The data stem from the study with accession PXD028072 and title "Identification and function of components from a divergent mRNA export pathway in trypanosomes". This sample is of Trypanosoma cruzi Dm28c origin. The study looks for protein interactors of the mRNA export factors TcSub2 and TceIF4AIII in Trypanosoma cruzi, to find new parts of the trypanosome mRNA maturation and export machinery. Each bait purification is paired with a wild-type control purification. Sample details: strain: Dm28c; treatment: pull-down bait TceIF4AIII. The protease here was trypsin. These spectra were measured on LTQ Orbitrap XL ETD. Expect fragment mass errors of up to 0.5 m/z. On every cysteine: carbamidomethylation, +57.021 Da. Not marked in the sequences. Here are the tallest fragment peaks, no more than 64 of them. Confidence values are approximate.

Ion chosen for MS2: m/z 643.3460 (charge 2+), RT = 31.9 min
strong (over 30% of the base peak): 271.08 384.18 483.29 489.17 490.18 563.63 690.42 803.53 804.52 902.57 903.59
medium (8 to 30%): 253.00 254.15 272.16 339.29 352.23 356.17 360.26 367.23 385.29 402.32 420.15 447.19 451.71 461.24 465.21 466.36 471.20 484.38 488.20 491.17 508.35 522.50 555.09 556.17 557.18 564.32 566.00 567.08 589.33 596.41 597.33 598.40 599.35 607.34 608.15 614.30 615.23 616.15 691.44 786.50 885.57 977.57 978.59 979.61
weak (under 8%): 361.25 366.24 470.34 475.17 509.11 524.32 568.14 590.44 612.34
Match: [Formyl]-NQIVITNDKGR (60%) or [Formyl]-NQIVLTNDKGR (15%)
Leucine and isoleucine cannot be told apart here.
Precursor neutral mass: 1284.677 Da
Identified fragments (first sequence): 271.08 b_2; 356.17 a_3; 360.26 y_3; 361.25 y_3 M+1; 366.24 b_3-18; 367.23 b_3-17; 384.18 b_3; 385.29 b_3 M+1; 402.32 y_7^2+; 465.21 b_4-18; 475.17 y_4; 483.29 b_4; 484.38 b_4 M+1; 508.35 y_9^2+; 589.33 y_5; 590.44 y_5 M+1; 596.41 b_5; 690.42 y_6; 691.44 y_6 M+1; 803.53 y_7; 804.52 y_7 M+1; 902.57 y_8; 903.59 y_8 M+1